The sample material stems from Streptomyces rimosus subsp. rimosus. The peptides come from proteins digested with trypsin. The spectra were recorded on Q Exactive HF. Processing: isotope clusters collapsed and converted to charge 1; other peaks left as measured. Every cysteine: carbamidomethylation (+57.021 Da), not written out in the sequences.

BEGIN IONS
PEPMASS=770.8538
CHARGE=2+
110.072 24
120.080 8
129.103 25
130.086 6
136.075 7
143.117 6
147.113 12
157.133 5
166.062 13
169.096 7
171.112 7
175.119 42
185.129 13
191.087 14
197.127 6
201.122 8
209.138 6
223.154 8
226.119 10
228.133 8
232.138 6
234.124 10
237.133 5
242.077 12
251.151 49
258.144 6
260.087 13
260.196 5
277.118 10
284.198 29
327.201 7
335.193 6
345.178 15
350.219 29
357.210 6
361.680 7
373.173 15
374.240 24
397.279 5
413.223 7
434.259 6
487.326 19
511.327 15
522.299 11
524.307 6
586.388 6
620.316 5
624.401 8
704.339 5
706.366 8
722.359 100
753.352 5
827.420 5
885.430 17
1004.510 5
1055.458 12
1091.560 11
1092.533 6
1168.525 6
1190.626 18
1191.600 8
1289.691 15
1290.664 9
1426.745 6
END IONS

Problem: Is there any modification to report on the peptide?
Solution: No modification to report.

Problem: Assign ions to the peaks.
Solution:
| m/z | ion |
|---|---|
| 175.12 | y1 |
| 413.22 | y3 |
| 722.36 | y6 |
| 1055.46 | y9 |
| 260.09 | b3 |
| 373.17 | b4 |
| 704.34 | b7 |
| 242.08 | b3-18 |
| 345.18 | a4 |
| 258.14 | int SGI |
| 284.20 | int GIL |
| 110.07 | imm(H) |

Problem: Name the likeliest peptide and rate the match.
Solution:
- DSGILSMDPPDHTR 0.99

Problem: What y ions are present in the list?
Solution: y1, y3, y6 and y9.

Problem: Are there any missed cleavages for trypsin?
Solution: The peptide contains none.